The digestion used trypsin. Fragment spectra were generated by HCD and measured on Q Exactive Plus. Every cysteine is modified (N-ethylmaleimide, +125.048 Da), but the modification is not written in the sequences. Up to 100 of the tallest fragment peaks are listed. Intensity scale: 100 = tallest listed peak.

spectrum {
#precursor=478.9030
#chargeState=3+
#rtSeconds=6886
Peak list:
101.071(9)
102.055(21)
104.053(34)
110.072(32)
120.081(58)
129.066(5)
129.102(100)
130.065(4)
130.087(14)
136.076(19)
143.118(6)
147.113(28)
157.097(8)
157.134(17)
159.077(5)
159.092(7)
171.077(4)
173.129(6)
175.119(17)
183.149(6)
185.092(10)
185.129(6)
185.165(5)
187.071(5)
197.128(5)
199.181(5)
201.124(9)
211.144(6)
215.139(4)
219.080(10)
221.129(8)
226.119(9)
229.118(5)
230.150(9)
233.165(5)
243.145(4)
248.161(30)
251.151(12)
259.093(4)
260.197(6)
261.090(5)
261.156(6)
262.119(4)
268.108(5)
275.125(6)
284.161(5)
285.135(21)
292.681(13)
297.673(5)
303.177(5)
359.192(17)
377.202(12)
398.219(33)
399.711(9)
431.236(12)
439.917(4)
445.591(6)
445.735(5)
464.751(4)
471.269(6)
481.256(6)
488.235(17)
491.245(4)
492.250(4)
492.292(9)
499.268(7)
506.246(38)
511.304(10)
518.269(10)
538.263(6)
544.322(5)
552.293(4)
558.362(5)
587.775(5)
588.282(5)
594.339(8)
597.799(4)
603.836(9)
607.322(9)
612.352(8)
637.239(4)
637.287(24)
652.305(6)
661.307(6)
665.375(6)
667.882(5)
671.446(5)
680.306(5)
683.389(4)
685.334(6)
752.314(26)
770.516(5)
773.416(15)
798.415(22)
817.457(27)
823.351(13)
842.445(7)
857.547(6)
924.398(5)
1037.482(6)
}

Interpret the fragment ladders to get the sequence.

Neutral precursor mass: 1433.687 Da, from m/z 478.9030 at charge 3+.

In the y series, reading runs from the C-terminus and begins at water plus a proton (19.018):
y1 147.113: +128.095 = K
y2 248.161: +101.048 = T
y3 377.202: +129.041 = E
y4 506.246: +129.044 = E
y5 637.287: +131.041 = M
y6 752.314: +115.027 = D
y7 823.351: +71.037 = A
y8 924.398: +101.047 = T
y9 1037.482: +113.084 = L/I
Final y -> MH+: 397.21 = an unresolved gap

b series from the N-terminal end, starting value H+ (1.007):
b2 261.156: +260.149 = possibly F + L/I (order not shown)
b3 398.219: +137.063 = H
b4 511.304: +113.085 = L/I
b5 612.352: +101.048 = T
b6 683.389: +71.037 = A
b7 798.415: +115.026 = D

Partial sequence: (260.149 Da)HLTADMEETK. Read L as L or I.

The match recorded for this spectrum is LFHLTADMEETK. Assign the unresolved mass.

The gap of 260.149 is LF, calculated 260.152.
Calculated mass 1433.686 Da; observed 1433.687 Da.

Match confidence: confident
Peak identities: y1 at 147.113, y2 at 248.161, y3 at 377.202, y4 at 506.246, y5 at 637.287, y6 at 752.314, y7 at 823.351, y8 at 924.398, y9 at 1037.482, y10^2 at 587.775, y11^2 at 661.307, b2 at 261.156, b3 at 398.219, b4 at 511.304, b5 at 612.352, b6 at 683.389, b7 at 798.415, b7^2 at 399.711, y1-H2O at 129.102, y1-NH3 at 130.087, y2-H2O at 230.150, y3-H2O at 359.192, y4-H2O at 488.235, y11-H2O^2 at 652.305, b5-H2O at 594.339, b5-H2O^2 at 297.673, b6-H2O at 665.375, a2 at 233.165, int(AD-CO) at 159.077, int(AD) at 187.071, int(LT-H2O) at 197.128, int(LT) at 215.139, int(HL) at 251.151, int(EE) at 259.093, int(ME) at 261.090, int(FH) at 285.135, int(FHLT) at 499.268, E immonium at 102.055, M immonium at 104.053, H immonium at 110.072, F immonium at 120.081